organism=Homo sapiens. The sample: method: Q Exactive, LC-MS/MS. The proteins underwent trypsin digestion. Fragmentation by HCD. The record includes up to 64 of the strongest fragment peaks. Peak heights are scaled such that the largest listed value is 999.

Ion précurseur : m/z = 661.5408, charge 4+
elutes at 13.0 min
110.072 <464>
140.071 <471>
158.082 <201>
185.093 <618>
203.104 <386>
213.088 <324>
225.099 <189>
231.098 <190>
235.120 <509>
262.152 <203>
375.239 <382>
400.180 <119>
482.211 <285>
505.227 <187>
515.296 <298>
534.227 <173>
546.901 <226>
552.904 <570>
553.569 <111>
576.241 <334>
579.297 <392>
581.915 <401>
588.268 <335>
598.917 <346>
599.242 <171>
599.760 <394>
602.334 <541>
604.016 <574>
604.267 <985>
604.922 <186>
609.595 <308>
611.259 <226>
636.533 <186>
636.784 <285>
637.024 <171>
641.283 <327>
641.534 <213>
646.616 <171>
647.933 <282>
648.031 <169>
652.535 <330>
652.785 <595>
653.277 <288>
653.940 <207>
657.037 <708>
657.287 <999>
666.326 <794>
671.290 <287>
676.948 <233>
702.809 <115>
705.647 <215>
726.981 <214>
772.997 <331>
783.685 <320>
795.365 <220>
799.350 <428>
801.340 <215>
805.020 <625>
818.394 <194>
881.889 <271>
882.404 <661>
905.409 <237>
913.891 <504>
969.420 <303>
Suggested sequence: ETPHSHQPQHQDHDSSESGM(ox)LSR, probability 0.99
Molecular formula: C105H159N37O42S
Precursor error: +6.7 ppm
Bond coverage: 12 of 22
Source protein: Glutaminase liver isoform, mitochondrial (GLS2, Q9UI32)
Species: Homo sapiens
Order not shown by the fragments: E1-T2, P3-H4, S5-Q7, P8-Q9, H10-D12, H13-D14, G19-M20, S22-R23
Ion assignments:
  657.287 prec-17^4
  604.267 y21^4 13C
  666.326 y6
  657.037 prec-18^4
  882.404 y8
  805.020 y21^3
  604.016 y21^4
  235.120 int(PH)
  913.891 y16^2
  110.072 imm(H)
  799.350 b7-18
  579.297 y5
  203.104 a2
  375.239 y3
  213.088 b2-18
  609.595 y16^3
  969.420 y9
  515.296 y5-64
  671.290 b6-18
  881.889 y16-64^2
  611.259 y11^2
  795.365 y7
  801.340 y14^2
  726.981 y19^3
  262.152 y2
  231.098 b2
  225.099 int(HS)
  534.227 b5-18
  400.180 b7-18^2
  702.809 b12-18^2